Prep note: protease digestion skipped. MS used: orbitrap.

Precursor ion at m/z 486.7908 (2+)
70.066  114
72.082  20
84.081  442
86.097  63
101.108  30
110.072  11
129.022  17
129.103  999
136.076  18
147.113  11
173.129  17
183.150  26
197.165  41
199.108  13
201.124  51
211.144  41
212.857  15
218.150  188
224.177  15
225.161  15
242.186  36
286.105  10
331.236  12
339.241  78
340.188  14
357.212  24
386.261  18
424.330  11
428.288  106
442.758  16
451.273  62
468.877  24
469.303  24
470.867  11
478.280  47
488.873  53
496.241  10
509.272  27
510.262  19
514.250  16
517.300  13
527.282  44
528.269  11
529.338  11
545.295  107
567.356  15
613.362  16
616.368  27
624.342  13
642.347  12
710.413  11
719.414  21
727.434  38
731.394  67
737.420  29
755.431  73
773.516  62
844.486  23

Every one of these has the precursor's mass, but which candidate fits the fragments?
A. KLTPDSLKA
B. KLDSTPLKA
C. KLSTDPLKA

Answer: B
Matched b and y ions per candidate: 7 for A, 12 for B and 9 for C.

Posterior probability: 99%
Assignments: P immonium 70.066; K-NH3 immonium 84.081; L/I immonium 86.097; a1 101.108; y2-NH3 201.124; y2 218.150; b2-H2O 224.177; b2-NH3 225.161; b2 242.186; y3 331.236; int PLK 339.241; b3-NH3 340.188; b3 357.212; y4 428.288; precursor-NH3 2+ 478.280; a5 517.300; b5-H2O 527.282; b5-NH3 528.269; y5 529.338; b5 545.295; y6 616.368; b6-H2O 624.342; b6 642.347; a7 727.434; y7 731.394; b7-H2O 737.420; b7 755.431; y8 844.486